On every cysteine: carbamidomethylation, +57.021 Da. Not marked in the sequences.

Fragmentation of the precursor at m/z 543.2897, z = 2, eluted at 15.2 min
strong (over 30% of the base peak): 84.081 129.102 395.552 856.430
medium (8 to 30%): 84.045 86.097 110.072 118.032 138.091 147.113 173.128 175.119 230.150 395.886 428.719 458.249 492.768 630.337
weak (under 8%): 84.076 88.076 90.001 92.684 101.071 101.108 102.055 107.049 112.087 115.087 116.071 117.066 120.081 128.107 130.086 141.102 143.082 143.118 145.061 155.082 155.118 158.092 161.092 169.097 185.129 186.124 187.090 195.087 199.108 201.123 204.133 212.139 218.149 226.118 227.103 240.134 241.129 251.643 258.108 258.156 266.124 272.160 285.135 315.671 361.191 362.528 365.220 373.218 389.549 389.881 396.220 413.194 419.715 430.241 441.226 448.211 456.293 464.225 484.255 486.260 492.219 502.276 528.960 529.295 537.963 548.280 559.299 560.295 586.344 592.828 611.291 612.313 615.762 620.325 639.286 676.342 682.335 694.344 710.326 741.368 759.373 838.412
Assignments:
129.102 → y1-H2O
84.081 → Imm-K-NH3
856.430 → y8
428.719 → y8²⁺
230.150 → b2
110.072 → Imm-H
84.045 → Imm-E-H2O
492.768 → y9²⁺
630.337 → y6
147.113 → y1
212.139 → b2-H2O
492.219 → PEAGH internal
201.123 → y2-NH3
120.081 → Imm-F
130.086 → y1-NH3
559.299 → y5
759.373 → y7
218.149 → y2
365.220 → y3
639.286 → PEAGHF internal
102.055 → Imm-E
315.671 → y6²⁺
413.194 → AGHF internal
258.108 → EAG internal
266.124 → AGH internal
419.715 → y8-H2O²⁺
741.368 → y7-H2O
101.108 → Imm-K
838.412 → y8-H2O
502.276 → y4
484.255 → y9-NH3²⁺
Sequence: TKPEAGHFAK (confidence 0.99)
PTMs: none | Error: -1.6 ppm | Explained intensity: 56% | Cleavages seen: 9 of 9 | Precursor neutral mass: 1084.565 Da | Residues whose order the peaks leave open: none

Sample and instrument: Recorded for this sample: method: data-dependent acquisition. The digest was prepared with trypsin. The data were collected using HCD fragmentation.